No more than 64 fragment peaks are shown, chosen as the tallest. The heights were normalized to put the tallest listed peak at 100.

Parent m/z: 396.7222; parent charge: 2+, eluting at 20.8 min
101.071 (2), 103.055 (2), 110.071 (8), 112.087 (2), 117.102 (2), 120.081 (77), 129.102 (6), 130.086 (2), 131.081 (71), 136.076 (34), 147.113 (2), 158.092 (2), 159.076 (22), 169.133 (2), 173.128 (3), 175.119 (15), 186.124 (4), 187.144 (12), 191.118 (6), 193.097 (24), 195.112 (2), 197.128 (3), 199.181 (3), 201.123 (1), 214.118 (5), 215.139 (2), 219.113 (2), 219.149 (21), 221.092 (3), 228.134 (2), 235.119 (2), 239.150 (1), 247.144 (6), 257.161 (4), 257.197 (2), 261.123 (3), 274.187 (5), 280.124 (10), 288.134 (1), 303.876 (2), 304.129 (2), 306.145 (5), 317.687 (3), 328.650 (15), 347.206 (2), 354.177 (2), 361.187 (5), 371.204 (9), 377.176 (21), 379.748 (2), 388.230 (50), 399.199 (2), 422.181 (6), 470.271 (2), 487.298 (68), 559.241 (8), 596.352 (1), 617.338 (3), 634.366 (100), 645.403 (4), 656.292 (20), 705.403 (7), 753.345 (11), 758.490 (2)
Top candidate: SAFVNVR
ID confidence: very high
Molecular formula: C35H57N11O10
Theoretical neutral mass: 791.4290 Da
Precursor error: +1.1 ppm
Matched intensity: 68%
Bonds covered: 6 of 6
Protein: Titin (TTN, Q8WZ42)
Location: 22868-22874
Protein's organism: Homo sapiens
Residues whose order the peaks leave open: none
Peak annotations:
175.119	y1+
274.187	y2+
388.230	y3+
487.298	y4+
634.366	y5+
317.687	y5++
705.403	y6+
159.076	b2+
306.145	b3+
158.092	y1-NH3+
257.161	y2-NH3+
371.204	y3-NH3+
470.271	y4-NH3+
617.338	y5-NH3+
288.134	b3-H2O+
131.081	a2+
186.124	int(VN-CO)
191.118	int(AF-CO)
214.118	int(VN)
219.113	int(AF)
219.149	int(FV-CO)
247.144	int(FV)
361.187	int(FVN)
112.087	imm(R-NH3)
120.081	imm(F)

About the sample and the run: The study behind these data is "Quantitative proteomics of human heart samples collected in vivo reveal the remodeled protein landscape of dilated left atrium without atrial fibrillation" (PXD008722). In terms of species, the sample is from Homo sapiens. Conditions of this sample: material: right atrium biopsy; clinical group: mitral valve regurgitation; fraction: 7. Protease: trypsin. Run on Q Exactive, fragmented with HCD.